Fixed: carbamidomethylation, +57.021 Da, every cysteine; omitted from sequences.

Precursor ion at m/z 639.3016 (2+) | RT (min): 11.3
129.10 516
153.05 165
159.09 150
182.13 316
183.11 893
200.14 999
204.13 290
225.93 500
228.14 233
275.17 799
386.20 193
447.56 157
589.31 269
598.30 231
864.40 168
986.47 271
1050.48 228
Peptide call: QVADQM[Oxidation]WQAGK (firm)
Elemental formula: C54H84N16O18S
Mass error: +1.3 ppm
Intensity explained: 65%
From protein: Protein YIPF3 (Yipf3, Q3UDR8)
Species: Mus musculus
Measured neutral mass: 1276.589 Da
Residues whose order the peaks leave open: Q1-V2, A3-D4, Q5-M6, W7-Q8, G10-K11
What each peak is: y1-H2O 129.10; imm. W 159.09; a2 200.14; y2 204.13; b2 228.14; y3 275.17; y4-NH3 386.20; y5 589.31; y7 864.40; y9-CH4SO 986.47; y9 1050.48

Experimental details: Sample from Mus musculus. Sample details: strain: NIH3T3; material: cell lysate; extract: biotinylated 20(S)-hydroxycholesterol probe pulldown. Proteolysis was carried out with trypsin. Fragmentation technique: HCD.